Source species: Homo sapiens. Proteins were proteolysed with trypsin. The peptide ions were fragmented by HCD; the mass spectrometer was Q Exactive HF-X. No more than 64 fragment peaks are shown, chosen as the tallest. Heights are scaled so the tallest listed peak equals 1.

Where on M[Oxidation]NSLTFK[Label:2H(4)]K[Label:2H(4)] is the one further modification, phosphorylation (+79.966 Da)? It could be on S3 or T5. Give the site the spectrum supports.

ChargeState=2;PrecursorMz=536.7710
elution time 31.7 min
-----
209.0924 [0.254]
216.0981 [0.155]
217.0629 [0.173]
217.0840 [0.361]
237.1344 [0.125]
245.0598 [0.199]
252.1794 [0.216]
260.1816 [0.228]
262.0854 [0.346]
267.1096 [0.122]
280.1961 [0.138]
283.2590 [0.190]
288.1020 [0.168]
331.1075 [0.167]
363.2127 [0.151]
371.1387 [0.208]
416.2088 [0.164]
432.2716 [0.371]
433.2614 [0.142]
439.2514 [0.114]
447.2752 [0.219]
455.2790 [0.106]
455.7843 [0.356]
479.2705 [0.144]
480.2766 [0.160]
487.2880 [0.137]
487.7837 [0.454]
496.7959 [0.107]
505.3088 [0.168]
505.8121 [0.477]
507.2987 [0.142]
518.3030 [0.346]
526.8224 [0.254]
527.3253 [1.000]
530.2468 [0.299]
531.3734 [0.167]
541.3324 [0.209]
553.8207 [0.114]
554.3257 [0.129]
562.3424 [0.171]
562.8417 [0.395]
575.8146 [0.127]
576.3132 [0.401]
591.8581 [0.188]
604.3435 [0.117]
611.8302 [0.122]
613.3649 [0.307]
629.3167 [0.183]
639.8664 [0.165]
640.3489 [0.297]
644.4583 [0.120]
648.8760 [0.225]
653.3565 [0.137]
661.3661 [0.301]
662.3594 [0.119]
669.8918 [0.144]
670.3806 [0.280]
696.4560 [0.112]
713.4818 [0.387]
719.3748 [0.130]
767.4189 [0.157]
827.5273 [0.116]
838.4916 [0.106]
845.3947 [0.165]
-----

The answer is S3, corresponding to M[Oxidation]NS[Phospho]LTFK[Label:2H(4)]K[Label:2H(4)]. The modification must be on S3, not on T5, to fit y4 at 531.3734 and y5 at 644.4583.

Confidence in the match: very high
Identified fragments: y2 = 283.2590, y4 = 531.3734, y5 = 644.4583, b2 = 262.0854, y6-H3PO4 = 713.4818, y7-H3PO4 = 827.5273, b2-NH3 = 245.0598, b3-H3PO4 = 331.1075, prec-H3PO4 2+ = 487.7837